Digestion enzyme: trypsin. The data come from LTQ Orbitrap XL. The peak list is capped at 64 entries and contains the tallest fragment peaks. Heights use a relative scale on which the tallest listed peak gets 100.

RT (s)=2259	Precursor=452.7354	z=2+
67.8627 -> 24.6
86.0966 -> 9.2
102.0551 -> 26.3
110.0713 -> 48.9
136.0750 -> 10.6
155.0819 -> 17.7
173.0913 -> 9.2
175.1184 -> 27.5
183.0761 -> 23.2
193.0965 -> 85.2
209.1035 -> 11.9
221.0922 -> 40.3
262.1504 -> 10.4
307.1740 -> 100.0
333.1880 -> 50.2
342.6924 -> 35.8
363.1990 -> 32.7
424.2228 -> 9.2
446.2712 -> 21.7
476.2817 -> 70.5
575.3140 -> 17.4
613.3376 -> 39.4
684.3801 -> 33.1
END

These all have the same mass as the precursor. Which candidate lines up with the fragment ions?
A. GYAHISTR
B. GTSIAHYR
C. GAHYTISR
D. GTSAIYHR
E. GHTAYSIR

A, sequence GYAHISTR. Count the b and y ions that match: 9 for A, 2 for B, 4 for C, 2 for D and 2 for E.

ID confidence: 99%
Annotation:
- 86.0966: immonium L/I
- 110.0713: immonium H
- 136.0750: immonium Y
- 175.1184: y1
- 193.0965: a2
- 209.1035: int AH
- 221.0922: b2
- 307.1740: y5^2+
- 342.6924: y6^2+
- 363.1990: y3
- 424.2228: y7^2+
- 476.2817: y4
- 613.3376: y5
- 684.3801: y6